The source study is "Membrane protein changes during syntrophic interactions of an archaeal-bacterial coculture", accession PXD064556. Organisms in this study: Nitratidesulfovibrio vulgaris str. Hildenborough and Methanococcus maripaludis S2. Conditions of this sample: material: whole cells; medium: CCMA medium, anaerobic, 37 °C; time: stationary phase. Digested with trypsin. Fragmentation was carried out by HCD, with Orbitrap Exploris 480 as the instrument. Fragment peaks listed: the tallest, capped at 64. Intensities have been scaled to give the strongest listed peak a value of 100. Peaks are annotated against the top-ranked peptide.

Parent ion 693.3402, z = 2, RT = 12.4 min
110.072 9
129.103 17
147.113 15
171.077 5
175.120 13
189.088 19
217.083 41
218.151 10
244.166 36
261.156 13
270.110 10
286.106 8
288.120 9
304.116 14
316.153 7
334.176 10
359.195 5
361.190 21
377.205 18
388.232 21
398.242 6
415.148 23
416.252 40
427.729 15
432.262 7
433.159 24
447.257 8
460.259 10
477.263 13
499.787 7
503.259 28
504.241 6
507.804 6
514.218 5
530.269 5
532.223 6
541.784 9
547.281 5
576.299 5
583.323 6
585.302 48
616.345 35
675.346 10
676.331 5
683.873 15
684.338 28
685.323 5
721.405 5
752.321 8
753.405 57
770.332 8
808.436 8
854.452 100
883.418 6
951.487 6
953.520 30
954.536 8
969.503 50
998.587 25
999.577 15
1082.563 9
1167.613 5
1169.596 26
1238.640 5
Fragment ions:
- 175.120: y1
- 388.232: y3
- 503.259: y4
- 616.345: y5
- 753.405: y6
- 377.205: y6^2
- 854.452: y7
- 427.729: y7^2
- 953.520: y8
- 477.263: y8^2
- 1082.563: y9
- 541.784: y9^2
- 1169.596: y10
- 585.302: y10^2
- 217.083: b2
- 304.116: b3
- 433.159: b4
- 532.223: b5
- 770.332: b7
- 883.418: b8
- 576.299: y10-18^2
- 286.106: b3-18
- 415.148: b4-18
- 514.218: b5-18
- 752.321: b7-18
- 189.088: a2
- 684.338: precursor-18^2
- 316.153: int. SEV
- 110.072: immonium H
Assignment: SESEVTHIDNVR
Confidence: high
Could also be: -
PTMs: none
Formula: C56H92N18O23
Theoretical neutral mass: 1384.6583 Da
Error: +5.5 ppm
Intensity explained: 60%
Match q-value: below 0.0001
Neutral mass: 1384.666 Da
Order taken from the database: S1-E2, N10-V11